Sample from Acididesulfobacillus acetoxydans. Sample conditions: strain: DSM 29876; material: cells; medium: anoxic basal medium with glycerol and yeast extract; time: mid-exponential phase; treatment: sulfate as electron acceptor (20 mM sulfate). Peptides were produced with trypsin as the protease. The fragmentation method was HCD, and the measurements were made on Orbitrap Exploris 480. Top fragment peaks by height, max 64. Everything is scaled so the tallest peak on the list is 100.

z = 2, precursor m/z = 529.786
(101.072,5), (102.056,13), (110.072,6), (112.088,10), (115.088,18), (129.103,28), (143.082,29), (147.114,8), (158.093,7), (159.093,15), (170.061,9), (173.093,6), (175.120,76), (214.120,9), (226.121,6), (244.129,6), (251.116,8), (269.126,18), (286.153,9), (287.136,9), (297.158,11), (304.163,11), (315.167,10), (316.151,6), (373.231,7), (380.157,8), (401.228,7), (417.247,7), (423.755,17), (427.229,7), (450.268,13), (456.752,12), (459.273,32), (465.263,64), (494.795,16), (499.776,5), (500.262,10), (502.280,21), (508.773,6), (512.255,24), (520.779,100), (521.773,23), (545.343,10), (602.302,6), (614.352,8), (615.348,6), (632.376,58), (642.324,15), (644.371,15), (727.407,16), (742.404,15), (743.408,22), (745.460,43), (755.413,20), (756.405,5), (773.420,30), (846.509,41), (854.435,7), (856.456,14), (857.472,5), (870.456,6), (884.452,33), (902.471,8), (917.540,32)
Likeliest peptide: ERELNIER, 99%
Chemical formula: C43H75N15O16; Theoretical neutral mass: 1057.5516 Da; Share of listed intensity explained: 41%; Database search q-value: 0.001
Assignments:
parent-H2O^2	520.779
y1	175.120
y7^2	465.263
b7	884.452
y6	773.420
b6	755.413
b2-NH3	269.126
b5	642.324
y5	644.371
a7	856.456
a1	102.056
y7-NH3^2	456.752
y2	304.163
imm(R-NH3)	112.088
b2	286.153
y2-NH3	287.136
y1-NH3	158.093
y3	417.247
Another precursor seems to contribute: AAATLSEKIR (2+, m/z 530.31): b2 143.082, b3 214.120, b4 315.167, y4 545.343, y5 632.376, y6 745.460, y7 846.509, y8 917.540